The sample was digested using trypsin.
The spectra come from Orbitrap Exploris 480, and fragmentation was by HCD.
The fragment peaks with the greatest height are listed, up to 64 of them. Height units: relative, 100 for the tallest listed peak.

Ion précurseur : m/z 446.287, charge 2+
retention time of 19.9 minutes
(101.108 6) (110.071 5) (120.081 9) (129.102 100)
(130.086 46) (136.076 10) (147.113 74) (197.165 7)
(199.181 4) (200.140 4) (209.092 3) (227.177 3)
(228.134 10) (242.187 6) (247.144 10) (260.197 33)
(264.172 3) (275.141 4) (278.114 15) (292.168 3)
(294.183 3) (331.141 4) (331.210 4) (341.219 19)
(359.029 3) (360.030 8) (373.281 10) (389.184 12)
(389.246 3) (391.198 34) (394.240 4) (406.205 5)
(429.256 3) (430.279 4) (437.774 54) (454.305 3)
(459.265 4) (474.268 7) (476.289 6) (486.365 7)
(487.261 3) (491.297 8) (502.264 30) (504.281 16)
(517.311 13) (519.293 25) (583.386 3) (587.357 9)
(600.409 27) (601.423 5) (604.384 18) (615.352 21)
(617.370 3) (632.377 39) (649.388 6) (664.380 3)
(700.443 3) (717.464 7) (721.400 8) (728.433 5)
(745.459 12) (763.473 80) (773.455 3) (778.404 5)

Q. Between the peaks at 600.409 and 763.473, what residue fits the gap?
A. The gap amounts to 163.064; the matching residue is tyrosine (Y) at residue mass 163.063.

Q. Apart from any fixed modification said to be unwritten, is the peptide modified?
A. No.

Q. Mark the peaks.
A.
147.113  y1 +K
260.197  y2 +I
373.281  y3 +I
486.365  y4 +L
600.409  y5 +N
763.473  y6 +Y
292.168  b2 +KY
406.205  b3 +N
519.293  b4 +L
632.377  b5 +I
745.459  b6 +I
129.102  y1-18
130.086  y1-17
242.187  y2-18
583.386  y5-17
275.141  b2-17
389.184  b3-17
502.264  b4-17
615.352  b5-17
728.433  b6-17
101.108  a1
264.172  a2
491.297  a4
604.384  a5
717.464  a6
437.774  parent-17^2
199.181  int. LI-28
200.140  int. NL-28
227.177  int. LI
228.134  int. NL
278.114  int. YN
341.219  int. NLI
391.198  int. YNL
454.305  int. NLII
504.281  int. YNLI
136.076  imm(Y)

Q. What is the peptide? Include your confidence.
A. KYNLIIK [0.99]

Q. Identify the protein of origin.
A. DNA polymerase I (polA, F0RC33, Cellulophaga lytica), residues 447 to 453.

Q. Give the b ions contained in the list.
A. b2, b3, b4, b5 and b6.

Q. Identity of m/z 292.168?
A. The signal at m/z 292.168 is annotated b2: the first 2 residues (KY), charge 1+.